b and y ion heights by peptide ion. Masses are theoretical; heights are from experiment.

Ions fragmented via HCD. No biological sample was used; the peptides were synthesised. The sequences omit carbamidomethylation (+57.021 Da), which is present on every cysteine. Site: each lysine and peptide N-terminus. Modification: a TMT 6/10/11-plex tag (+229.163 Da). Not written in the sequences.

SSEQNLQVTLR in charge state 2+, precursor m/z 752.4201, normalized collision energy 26
175.119 100 y1
288.203 20 y2
317.202 59 b1
389.251 25 y3
404.234 23 b2
488.319 15 y4
533.277 78 b3
616.378 23 y5
661.335 24 b4
729.462 14 y6
775.378 55 b5
843.505 24 y7
888.462 60 b6
971.563 65 y8
1016.521 73 b7
1100.606 25 y9
1115.589 66 b8
1187.638 79 y10
1216.637 36 b9
1329.721 49 b10

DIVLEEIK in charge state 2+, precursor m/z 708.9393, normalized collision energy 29
345.197 48 b1
376.276 87 y1
458.281 69 b2
489.360 54 y2
557.350 100 b3
618.402 39 y3
670.434 55 b4
747.445 55 y4
799.476 69 b5
860.529 97 y5
928.519 47 b6
1041.603 17 b7
1072.682 29 y7

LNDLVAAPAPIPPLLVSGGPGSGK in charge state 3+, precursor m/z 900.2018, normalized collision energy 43
337.705 4 y5^2
343.254 10 b1
376.276 12 y1
433.297 24 y2
457.297 8 b2
572.324 100 b3
577.351 9 y4
674.403 39 y5
685.408 78 b4
697.914 19 y13^2
731.425 23 y6
784.477 67 b5
788.446 28 y7
838.501 2 y16^2
855.514 74 b6
875.478 48 y8
926.551 69 b7
974.547 16 y9
1023.604 4 b8
1087.631 6 y10
1094.641 15 b9
1200.715 3 y11
1297.768 3 y12
1304.778 3 b11
1394.820 5 y13

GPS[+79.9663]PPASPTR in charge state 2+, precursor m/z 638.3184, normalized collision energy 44
175.119 81 y1
266.148 8 y5^2
276.167 5 y2
287.192 85 b1
373.219 19 y3
384.244 13 b2
460.251 7 y4
628.341 14 y6
725.394 100 y7